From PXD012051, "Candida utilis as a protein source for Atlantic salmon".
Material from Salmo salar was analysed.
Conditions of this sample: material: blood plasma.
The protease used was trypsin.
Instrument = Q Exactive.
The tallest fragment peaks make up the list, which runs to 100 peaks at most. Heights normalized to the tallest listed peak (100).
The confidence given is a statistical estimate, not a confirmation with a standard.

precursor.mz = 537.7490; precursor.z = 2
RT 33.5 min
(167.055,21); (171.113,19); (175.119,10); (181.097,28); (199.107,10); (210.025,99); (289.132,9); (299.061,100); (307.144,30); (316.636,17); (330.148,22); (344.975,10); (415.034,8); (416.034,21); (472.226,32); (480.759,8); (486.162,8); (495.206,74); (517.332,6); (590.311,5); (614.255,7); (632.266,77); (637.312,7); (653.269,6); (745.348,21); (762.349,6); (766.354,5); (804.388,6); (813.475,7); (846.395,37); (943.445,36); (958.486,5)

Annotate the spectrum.
- 307.144: y2
- 495.206: y4
- 632.266: y5
- 316.636: y5^2
- 745.348: y6
- 846.395: y7
- 943.445: y8
- 472.226: y8^2
- 330.148: b3
- 637.312: b6
- 289.132: y2-H2O
- 171.113: int. PT-CO
- 181.097: int. PT-H2O
- 199.107: int. PT
- 486.162: int. HGMC[+57.0215]

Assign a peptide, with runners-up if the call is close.
MPTIHGMC[+57.0215]K (very strong)

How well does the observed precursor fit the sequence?
Error in ppm: +1.3 (calculated m/z 537.7483).